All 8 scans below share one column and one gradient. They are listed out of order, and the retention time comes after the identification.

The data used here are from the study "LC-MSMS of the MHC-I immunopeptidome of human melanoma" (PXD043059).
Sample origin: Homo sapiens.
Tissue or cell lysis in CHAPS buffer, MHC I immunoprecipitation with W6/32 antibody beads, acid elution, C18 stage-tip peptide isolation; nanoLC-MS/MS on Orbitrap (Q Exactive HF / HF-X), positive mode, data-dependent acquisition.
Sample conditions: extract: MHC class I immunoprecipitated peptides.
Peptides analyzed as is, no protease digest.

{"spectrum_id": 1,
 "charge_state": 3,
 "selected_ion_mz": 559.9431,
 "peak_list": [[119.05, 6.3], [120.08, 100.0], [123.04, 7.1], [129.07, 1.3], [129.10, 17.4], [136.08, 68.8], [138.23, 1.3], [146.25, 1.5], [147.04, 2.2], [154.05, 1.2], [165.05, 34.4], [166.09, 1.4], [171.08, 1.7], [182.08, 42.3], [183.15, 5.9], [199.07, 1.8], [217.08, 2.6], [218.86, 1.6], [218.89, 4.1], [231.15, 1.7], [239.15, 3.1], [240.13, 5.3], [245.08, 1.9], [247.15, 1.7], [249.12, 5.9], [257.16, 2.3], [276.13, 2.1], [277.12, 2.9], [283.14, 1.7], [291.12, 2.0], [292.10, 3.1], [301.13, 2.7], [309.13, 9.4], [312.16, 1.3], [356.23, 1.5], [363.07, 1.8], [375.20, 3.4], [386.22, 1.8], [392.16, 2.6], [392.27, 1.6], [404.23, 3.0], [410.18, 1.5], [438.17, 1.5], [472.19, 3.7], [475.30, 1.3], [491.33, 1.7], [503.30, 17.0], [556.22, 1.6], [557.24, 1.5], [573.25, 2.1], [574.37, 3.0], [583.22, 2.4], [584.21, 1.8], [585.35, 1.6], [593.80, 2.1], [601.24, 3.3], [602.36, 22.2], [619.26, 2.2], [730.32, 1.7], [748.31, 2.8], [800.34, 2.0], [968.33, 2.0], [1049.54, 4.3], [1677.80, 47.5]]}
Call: KQFVVFEGNHYFY (confidence 99%)
Matched peaks: 120.08 [imm(F)], 136.08 [imm(Y)], 182.08 [y1], 239.15 [b2-H2O], 240.13 [b2-NH3], 247.15 [FV internal], 249.12 [FE-CO internal], 257.16 [b2], 276.13 [QF internal], 277.12 [FE internal], 301.13 [HY internal], 309.13 [GNH internal], 375.20 [QFV internal], 386.22 [b3-H2O], 392.16 [y6-NH3++], 404.23 [b3], 438.17 [EGNH internal], 472.19 [GNHY internal], 475.30 [a4], 503.30 [b4], 574.37 [a5], 585.35 [b5-NH3], 593.80 [b10++], 602.36 [b5], 800.34 [y6], 1049.54 [b9], 1677.80 [precursor]
RT (min): 80.5

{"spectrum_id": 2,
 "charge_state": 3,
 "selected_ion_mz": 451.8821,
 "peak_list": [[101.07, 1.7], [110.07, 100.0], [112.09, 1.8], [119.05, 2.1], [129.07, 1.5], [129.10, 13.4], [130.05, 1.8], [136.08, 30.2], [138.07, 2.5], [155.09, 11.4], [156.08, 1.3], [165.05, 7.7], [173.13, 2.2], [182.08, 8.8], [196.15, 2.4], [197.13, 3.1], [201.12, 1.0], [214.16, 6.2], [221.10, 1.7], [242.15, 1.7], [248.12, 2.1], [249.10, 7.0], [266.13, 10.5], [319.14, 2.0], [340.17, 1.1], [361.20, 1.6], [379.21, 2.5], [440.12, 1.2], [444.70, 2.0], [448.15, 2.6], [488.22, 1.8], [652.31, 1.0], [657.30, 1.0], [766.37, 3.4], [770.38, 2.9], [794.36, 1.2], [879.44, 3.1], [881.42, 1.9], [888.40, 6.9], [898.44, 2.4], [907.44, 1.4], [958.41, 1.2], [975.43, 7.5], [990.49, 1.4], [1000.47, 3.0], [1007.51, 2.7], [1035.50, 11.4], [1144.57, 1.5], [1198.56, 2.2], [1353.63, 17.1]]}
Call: HQISPSRDNHY (confidence 99%)
Matched peaks: 101.07 [imm(Q)], 110.07 [imm(H)], 112.09 [imm(R-NH3)], 136.08 [imm(Y)], 173.13 [IS-CO internal], 182.08 [y1], 201.12 [IS internal], 214.16 [QI-CO internal], 242.15 [QI internal], 248.12 [b2-H2O], 249.10 [b2-NH3], 266.13 [b2], 319.14 [y2], 361.20 [b3-H2O], 379.21 [b3], 444.70 [y7++], 488.22 [y8++], 888.40 [y7], 958.41 [y8-NH3], 975.43 [y8], 1007.51 [a9], 1035.50 [b9], 1198.56 [y10-H2O], 1353.63 [precursor]
RT (min): 23.4

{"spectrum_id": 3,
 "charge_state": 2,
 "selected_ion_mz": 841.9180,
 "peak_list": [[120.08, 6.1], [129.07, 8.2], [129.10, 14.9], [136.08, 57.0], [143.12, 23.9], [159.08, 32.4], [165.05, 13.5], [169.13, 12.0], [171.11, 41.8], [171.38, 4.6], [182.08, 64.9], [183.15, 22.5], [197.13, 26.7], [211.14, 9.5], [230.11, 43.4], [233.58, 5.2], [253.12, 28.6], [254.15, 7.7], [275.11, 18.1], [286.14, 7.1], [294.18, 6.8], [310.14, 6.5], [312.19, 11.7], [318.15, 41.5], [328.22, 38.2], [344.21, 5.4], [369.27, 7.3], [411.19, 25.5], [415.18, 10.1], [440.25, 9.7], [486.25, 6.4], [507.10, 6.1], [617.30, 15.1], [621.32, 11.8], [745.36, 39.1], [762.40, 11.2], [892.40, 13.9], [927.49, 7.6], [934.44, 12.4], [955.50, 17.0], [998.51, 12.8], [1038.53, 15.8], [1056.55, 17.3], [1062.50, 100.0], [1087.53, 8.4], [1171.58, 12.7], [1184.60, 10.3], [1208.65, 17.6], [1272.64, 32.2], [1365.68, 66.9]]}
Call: AVM[Oxidation]PPHIGDQPLTGAY (confidence 99%)
Matched peaks: 129.07 [GA internal], 136.08 [imm(Y)], 143.12 [a2], 159.08 [TG internal], 171.11 [b2], 182.08 [y1], 183.15 [PL-CO internal], 211.14 [PL internal], 230.11 [TGA internal], 253.12 [y2], 254.15 [b3-CH4SO], 286.14 [IGD internal], 294.18 [PLT-H2O internal], 310.14 [y3], 312.19 [PLT internal], 318.15 [b3], 411.19 [y4], 440.25 [QPLT internal], 617.30 [PPHIGD internal], 621.32 [y6], 762.40 [b7], 934.44 [b9], 998.51 [b10-CH4SO], 1062.50 [b10], 1171.58 [y11], 1272.64 [b12], 1365.68 [y13]
RT (min): 73.5

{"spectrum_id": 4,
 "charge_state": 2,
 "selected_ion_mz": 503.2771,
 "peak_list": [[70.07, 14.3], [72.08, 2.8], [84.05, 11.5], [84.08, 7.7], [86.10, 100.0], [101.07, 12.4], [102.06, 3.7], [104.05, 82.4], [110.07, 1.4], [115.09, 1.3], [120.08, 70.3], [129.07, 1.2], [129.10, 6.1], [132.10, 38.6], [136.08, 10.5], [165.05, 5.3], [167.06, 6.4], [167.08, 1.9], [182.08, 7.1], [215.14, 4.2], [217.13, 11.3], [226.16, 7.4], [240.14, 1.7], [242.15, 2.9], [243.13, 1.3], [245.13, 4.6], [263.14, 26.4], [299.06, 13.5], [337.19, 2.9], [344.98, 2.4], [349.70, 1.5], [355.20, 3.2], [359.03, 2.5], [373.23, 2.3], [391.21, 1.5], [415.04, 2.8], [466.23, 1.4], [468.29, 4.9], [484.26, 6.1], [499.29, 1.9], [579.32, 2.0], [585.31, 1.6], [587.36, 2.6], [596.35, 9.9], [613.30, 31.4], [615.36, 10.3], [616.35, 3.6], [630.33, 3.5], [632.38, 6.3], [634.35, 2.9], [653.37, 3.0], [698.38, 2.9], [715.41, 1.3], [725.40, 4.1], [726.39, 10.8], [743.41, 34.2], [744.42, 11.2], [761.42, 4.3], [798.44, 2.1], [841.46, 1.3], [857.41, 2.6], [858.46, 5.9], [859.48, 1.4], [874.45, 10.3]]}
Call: FPKEIQML (confidence 98%)
Matched peaks: 70.07 [imm(P)], 84.05 [imm(E-H2O)], 84.08 [imm(K-NH3)], 86.10 [imm(L/I)], 101.07 [imm(Q)], 102.06 [imm(E)], 104.05 [imm(M)], 120.08 [imm(F)], 132.10 [y1], 215.14 [EI-CO internal], 217.13 [a2], 226.16 [PK internal], 242.15 [IQ internal], 243.13 [EI internal], 245.13 [b2], 263.14 [y2], 337.19 [PKE-H2O internal], 355.20 [PKE internal], 373.23 [b3], 468.29 [PKEI internal], 484.26 [b4-H2O], 499.29 [KEIQ internal], 587.36 [a5], 615.36 [b5], 725.40 [b6-H2O], 726.39 [b6-NH3], 743.41 [b6], 761.42 [y6], 841.46 [y7-NH3], 857.41 [b7-NH3], 858.46 [y7], 874.45 [b7]
RT (min): 77.8

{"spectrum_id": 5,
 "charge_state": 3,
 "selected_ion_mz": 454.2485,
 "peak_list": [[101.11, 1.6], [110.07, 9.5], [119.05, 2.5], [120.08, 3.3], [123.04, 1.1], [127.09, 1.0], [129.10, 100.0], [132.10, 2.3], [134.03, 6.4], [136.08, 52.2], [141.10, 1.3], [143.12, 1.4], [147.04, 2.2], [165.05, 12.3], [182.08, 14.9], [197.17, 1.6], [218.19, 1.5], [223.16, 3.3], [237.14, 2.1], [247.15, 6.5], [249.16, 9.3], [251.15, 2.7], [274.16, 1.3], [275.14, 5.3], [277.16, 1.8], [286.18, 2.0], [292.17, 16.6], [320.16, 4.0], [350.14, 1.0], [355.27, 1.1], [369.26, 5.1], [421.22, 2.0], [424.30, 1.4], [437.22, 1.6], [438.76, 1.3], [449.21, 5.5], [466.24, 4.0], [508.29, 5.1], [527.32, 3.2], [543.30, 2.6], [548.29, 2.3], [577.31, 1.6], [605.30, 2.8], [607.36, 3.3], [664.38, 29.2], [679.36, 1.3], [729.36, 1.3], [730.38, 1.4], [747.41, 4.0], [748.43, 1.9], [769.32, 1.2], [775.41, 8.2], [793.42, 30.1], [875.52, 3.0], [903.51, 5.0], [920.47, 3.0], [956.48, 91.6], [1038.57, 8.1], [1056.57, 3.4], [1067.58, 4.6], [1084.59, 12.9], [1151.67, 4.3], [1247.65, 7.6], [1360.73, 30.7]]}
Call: IYKYEGVRGLY (confidence 99%)
Matched peaks: 101.11 [imm(K)], 136.08 [imm(Y)], 182.08 [y1], 249.16 [a2], 277.16 [b2], 292.17 [YK internal], 350.14 [YEG internal], 508.29 [y4], 607.36 [y5], 664.38 [y6], 679.36 [b5-H2O], 775.41 [y7-H2O], 793.42 [y7], 956.48 [y8], 1067.58 [y9-NH3], 1084.59 [y9], 1247.65 [y10], 1360.73 [precursor]
RT (min): 60.0

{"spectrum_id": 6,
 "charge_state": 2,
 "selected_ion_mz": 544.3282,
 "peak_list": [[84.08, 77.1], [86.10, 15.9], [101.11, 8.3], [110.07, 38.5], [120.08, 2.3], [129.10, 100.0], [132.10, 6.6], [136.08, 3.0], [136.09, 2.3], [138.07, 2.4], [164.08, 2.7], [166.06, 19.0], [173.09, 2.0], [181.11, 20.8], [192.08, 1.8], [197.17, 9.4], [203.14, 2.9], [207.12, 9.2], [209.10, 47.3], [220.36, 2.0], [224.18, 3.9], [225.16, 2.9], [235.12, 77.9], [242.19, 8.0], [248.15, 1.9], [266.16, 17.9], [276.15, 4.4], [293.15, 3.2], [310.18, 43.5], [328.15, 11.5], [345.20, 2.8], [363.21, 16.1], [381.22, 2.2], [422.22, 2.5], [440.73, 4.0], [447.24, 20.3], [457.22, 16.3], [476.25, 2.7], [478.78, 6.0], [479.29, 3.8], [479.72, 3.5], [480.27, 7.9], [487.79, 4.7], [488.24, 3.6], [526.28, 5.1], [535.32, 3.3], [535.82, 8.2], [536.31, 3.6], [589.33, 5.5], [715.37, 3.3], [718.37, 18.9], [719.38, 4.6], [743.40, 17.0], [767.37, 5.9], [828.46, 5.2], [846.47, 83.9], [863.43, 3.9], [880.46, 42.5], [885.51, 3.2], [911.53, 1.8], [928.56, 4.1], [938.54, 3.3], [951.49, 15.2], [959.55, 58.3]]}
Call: KLKERETAL (confidence 99%)
Matched peaks: 84.08 [imm(K-NH3)], 86.10 [imm(L/I)], 101.11 [a1], 132.10 [y1], 203.14 [y2], 224.18 [b2-H2O], 225.16 [b2-NH3], 242.19 [b2], 478.78 [b8++], 535.32 [precursor-H2O++], 535.82 [precursor-NH3++], 589.33 [y5], 718.37 [y6], 828.46 [y7-H2O], 846.47 [y7], 885.51 [b7], 938.54 [b8-H2O], 959.55 [y8]
RT (min): 23.5

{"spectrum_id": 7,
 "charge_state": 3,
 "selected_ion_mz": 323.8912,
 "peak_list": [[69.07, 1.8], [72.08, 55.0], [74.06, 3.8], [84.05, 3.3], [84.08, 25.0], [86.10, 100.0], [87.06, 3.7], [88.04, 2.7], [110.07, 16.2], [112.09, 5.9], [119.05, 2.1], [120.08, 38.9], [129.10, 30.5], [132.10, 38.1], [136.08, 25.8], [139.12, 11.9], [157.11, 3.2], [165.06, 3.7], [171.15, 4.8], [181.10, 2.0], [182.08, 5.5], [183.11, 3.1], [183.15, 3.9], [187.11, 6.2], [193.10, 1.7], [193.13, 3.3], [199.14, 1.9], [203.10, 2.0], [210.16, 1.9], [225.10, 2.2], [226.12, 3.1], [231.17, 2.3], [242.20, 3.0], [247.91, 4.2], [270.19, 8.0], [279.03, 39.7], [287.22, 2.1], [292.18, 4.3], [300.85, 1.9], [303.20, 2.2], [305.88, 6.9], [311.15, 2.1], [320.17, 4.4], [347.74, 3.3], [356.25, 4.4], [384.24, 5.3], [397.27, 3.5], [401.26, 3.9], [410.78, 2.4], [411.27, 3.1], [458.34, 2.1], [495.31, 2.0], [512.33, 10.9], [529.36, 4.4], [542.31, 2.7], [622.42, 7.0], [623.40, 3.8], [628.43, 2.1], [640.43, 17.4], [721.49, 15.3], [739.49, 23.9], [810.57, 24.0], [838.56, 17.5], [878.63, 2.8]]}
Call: RLNKKVVL (confidence 99%)
Matched peaks: 72.08 [imm(V)], 84.08 [imm(K-NH3)], 86.10 [imm(L/I)], 87.06 [imm(N)], 112.09 [imm(R-NH3)], 132.10 [y1], 171.15 [VV-CO internal], 199.14 [VV internal], 231.17 [y2], 242.20 [a2], 270.19 [b2], 384.24 [b3], 410.78 [b7-H2O++], 411.27 [b7-NH3++], 458.34 [y4], 495.31 [b4-NH3], 512.33 [b4], 622.42 [b5-H2O], 623.40 [b5-NH3], 640.43 [b5], 721.49 [b6-H2O], 739.49 [b6], 810.57 [a7], 838.56 [b7]
RT (min): 31.0

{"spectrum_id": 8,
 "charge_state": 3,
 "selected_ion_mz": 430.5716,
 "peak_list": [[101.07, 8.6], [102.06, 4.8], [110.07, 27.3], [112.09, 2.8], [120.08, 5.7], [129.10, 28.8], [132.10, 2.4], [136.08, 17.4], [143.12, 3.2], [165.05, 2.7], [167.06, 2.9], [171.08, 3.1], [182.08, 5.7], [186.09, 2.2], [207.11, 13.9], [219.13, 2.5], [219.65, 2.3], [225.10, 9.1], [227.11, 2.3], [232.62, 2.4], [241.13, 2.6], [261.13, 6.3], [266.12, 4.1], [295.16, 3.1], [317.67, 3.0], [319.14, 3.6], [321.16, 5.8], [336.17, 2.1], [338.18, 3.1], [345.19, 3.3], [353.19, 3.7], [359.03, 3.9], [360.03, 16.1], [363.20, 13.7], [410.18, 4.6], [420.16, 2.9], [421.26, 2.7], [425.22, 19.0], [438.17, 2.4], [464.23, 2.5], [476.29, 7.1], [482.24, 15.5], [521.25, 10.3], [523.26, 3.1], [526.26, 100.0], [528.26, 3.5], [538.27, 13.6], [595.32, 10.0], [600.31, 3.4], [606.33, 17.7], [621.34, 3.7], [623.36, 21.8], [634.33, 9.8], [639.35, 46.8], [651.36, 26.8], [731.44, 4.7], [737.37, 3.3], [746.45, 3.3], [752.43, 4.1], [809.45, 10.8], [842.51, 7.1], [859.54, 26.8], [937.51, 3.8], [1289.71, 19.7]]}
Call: KSHQGLITSRY (confidence 99%)
Matched peaks: 101.07 [imm(Q)], 110.07 [imm(H)], 112.09 [imm(R-NH3)], 136.08 [imm(Y)], 182.08 [y1], 186.09 [QG internal], 225.10 [SH internal], 232.62 [b4-NH3++], 241.13 [b4++], 261.13 [b5-NH3++], 266.12 [HQ internal], 317.67 [b6-NH3++], 321.16 [y2-NH3], 336.17 [b3-NH3], 338.18 [y2], 345.19 [TSR internal], 353.19 [b3], 410.18 [SHQG internal], 425.22 [y3], 464.23 [b4-NH3], 521.25 [b5-NH3], 526.26 [y4], 538.27 [b5], 621.34 [y5-H2O], 623.36 [a6], 634.33 [b6-NH3], 639.35 [y5], 651.36 [b6], 752.43 [y6], 809.45 [y7], 937.51 [y8]
RT (min): 33.6